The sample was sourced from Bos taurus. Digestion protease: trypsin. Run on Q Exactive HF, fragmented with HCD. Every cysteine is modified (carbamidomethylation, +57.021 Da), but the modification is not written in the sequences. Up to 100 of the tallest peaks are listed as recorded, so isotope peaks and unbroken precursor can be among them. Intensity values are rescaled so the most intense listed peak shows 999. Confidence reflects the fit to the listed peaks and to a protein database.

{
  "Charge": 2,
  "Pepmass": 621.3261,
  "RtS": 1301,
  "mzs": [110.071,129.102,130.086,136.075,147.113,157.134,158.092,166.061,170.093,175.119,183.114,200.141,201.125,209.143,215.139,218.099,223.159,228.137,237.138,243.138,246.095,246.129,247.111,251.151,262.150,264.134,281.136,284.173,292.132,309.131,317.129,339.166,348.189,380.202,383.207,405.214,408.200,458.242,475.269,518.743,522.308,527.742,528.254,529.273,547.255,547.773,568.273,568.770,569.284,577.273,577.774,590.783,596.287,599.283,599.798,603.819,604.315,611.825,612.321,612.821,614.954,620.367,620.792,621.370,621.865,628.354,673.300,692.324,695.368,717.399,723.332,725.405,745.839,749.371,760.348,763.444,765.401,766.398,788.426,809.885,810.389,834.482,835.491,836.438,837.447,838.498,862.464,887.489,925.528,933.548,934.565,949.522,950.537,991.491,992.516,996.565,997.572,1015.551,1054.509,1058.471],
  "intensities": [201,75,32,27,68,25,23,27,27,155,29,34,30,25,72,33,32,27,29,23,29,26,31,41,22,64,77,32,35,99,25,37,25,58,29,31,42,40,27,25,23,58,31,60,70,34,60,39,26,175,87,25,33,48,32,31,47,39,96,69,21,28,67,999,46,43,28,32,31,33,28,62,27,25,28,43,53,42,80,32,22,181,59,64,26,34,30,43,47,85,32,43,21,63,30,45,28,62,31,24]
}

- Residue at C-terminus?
  Arginine, symbol R.

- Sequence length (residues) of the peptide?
  The peptide is 12 residues long.

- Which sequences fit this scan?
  {"NMASLGGHIVSR": "almost certain"}

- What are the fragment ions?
  110.071: immonium H, 175.119: y1, 612.321: precursor-H2O^2, 612.821: precursor-H2O^2 iso1, 725.405: y7, 925.528: y9, 996.565: y10, 838.498: y8, 218.099: a2, 246.095: b2, 997.572: y10 iso1, 317.129: b3, 158.092: y1-NH3, 262.150: y2

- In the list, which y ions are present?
  y1, y2, y7, y8, y9 and y10.